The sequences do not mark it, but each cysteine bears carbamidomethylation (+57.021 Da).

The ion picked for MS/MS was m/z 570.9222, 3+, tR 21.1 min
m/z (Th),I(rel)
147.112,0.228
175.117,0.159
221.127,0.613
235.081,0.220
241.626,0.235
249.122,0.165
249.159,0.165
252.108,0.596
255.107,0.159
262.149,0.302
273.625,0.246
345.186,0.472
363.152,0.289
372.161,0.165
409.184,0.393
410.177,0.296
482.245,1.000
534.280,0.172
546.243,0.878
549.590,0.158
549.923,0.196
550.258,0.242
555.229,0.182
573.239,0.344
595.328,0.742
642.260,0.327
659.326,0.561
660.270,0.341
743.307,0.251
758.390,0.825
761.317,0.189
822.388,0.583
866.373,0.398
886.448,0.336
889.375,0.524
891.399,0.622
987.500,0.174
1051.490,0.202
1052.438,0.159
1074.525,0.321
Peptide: HNGTYSTQYLHM[+15.9949]SR
Estimated confidence: almost certain
Elemental formula: C72H107N23O24S | Precursor error: -7.7 ppm | Backbone bonds with an ion: 11 of 13 | Source protein: Peptidase subfamily M23B-like protein (Fjoh_0732, A5FM09) | Organism: Flavobacterium johnsoniae | Stretches of unproven order: H1-N2, G3-T4
Interpreted peaks: [(175.117, "y1"), (235.081, "b2-NH3"), (241.626, "y4-CH4SO^2"), (252.108, "b2"), (262.149, "y2"), (273.625, "y4^2"), (345.186, "y3-CH4SO"), (372.161, "b7-H2O^2"), (409.184, "y3"), (410.177, "b4"), (482.245, "y4-CH4SO"), (546.243, "y4"), (549.590, "parent-CH4SO^3"), (549.923, "parent-CH4SO^3 M+1"), (550.258, "parent-CH4SO^3 M+2"), (555.229, "b5-H2O"), (573.239, "b5"), (595.328, "y5-CH4SO"), (642.260, "b6-H2O"), (659.326, "y5"), (660.270, "b6"), (743.307, "b7-H2O"), (758.390, "y6-CH4SO"), (761.317, "b7"), (822.388, "y6"), (886.448, "y7-CH4SO"), (889.375, "b8"), (987.500, "y8-CH4SO"), (1051.490, "y8"), (1052.438, "b9"), (1074.525, "y9-CH4SO")]

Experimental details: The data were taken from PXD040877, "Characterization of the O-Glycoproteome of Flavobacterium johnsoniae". Species: Flavobacterium johnsoniae UW101. Experimental condition: strain: UW101; material: soluble fraction; extract: SDS-PAGE gel bands, trypsin digest. Peptides were produced with trypsin as the protease. Mass spectrometer: Orbitrap Fusion Lumos.